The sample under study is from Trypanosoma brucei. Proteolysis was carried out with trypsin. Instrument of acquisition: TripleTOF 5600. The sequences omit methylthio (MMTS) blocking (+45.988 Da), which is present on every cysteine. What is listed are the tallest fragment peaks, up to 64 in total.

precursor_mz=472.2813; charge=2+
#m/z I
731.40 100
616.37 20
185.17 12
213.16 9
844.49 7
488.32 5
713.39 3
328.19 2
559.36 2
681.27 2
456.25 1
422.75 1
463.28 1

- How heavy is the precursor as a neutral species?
  Taking the proton mass 1.00728 off the m/z and then multiplying by 2 gives 942.548 Da.

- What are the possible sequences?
  VIDGATLVR [99%]

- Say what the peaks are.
  185.17 [a_2] | 213.16 [b_2] | 328.19 [b_3] | 422.75 [y_8++] | 456.25 [b_5] | 463.28 [parent-H2O++] | 488.32 [y_4] | 559.36 [y_5] | 616.37 [y_6] | 713.39 [y_7-H2O] | 731.40 [y_7] | 844.49 [y_8]

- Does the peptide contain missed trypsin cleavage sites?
  No missed sites.